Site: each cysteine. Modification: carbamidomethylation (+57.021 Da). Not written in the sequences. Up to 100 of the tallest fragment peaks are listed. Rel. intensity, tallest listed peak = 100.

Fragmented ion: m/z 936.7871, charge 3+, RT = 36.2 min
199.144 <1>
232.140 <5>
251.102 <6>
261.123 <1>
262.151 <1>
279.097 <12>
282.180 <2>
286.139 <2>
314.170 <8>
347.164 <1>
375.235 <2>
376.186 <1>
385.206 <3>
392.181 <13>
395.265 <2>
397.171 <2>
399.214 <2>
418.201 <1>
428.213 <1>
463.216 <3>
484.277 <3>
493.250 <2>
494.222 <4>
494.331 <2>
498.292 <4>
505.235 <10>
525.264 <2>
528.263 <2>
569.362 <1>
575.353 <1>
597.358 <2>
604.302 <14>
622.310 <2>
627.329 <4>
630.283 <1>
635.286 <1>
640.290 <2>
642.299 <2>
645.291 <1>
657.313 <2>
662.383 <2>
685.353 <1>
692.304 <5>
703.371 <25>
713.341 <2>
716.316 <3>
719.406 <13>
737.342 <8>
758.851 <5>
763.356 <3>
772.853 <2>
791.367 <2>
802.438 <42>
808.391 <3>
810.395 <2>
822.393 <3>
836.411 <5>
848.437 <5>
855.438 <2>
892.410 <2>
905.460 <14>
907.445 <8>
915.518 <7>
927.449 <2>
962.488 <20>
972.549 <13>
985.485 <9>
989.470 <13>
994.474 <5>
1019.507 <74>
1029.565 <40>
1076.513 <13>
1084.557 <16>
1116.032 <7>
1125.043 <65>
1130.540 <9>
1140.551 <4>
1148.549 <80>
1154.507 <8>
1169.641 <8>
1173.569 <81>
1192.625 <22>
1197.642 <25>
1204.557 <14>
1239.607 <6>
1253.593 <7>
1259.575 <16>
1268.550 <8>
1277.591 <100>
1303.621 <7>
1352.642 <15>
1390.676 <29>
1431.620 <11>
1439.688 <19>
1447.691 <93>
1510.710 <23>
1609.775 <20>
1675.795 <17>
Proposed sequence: DYLAPPPSDKDVASCYGGIVVVSADGR
Assignment confidence: secure, 99%
Precursor mass error: -1.5 ppm
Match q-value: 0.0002
From protein: Uncharacterized protein (PPAR00522_LOCUS2687, A0A7S0YAU0)
Protein positions: 170-196
Observed mass: 2807.339 Da
Order not shown by the fragments: D1-Y2, P7-V12, S14-C15, G26-R27
Matched peaks: y2 232.14; a2 251.10; b2 279.10; internal LAP 282.18; internal DVA 286.14; y3 347.16; b3 392.18; internal PPSD 397.17; y4 418.20; internal PSDK 428.21; b4 463.22; internal PPPSD 494.22; y5 505.24; internal PPSDK 525.26; y6 604.30; internal PPSDKD 640.29; y7-18 685.35; y7 703.37; y8 802.44; y9 915.52; y10 972.55; y11 1029.57; y21^2 1076.51; y22-18^2 1116.03; y22^2 1125.04; y23^2 1173.57; y12 1192.63; y14 1439.69; y15 1510.71

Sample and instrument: Sample source (organism): Polytomella sp. SAG 198.80. Experimental condition: strain: SAG 198.80; material: cells; medium: HBP medium with butyrate (1 gC/L); time: exponential growth phase. For digestion, trypsin was used. Run on Q Exactive HF.